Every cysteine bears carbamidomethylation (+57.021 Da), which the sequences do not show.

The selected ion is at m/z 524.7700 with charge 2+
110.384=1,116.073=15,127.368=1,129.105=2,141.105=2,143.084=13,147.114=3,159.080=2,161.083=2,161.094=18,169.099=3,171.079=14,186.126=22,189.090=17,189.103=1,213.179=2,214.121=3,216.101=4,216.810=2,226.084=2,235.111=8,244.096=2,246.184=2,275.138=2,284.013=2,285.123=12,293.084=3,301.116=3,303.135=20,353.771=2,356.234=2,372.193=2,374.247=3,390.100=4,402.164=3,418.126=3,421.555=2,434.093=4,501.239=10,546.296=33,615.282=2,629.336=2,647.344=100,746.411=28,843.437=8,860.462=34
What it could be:
1) STNVTGDQVK (confidence 99%)
Formula: C42H73N13O18
Precursor mass error: +5.5 ppm
Explained intensity: 80%
Order not shown by the fragments: S1-T2, G6-D7
Assigned peaks:
110.384=1 <?>,116.073=15 <?>,127.368=1 <?>,129.105=2 <y1-H2O>,141.105=2 <?>,143.084=13 <?>,147.114=3 <y1>,159.080=2 <internal TG>,161.083=2 <?>,161.094=18 <a2>,169.099=3 <?>,171.079=14 <b2-H2O>,186.126=22 <internal NV-CO>,189.090=17 <b2>,189.103=1 <?>,213.179=2 <?>,214.121=3 <internal NV>,216.101=4 <internal TN>,216.810=2 <?>,226.084=2 <?>,235.111=8 <?>,244.096=2 <internal DQ>,246.184=2 <y2>,275.138=2 <a3>,284.013=2 <?>,285.123=12 <b3-H2O>,293.084=3 <?>,301.116=3 <internal GDQ>,303.135=20 <b3>,353.771=2 <?>,356.234=2 <y3-H2O>,372.193=2 <internal NVTG>,374.247=3 <y3>,390.100=4 <?>,402.164=3 <?>,418.126=3 <?>,421.555=2 <?>,434.093=4 <?>,501.239=10 <?>,546.296=33 <y5>,615.282=2 <?>,629.336=2 <y6-H2O>,647.344=100 <y6>,746.411=28 <y7>,843.437=8 <y8-NH3>,860.462=34 <y8>

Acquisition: Origin (species): Homo sapiens. MS2 fragmentation method: HCD.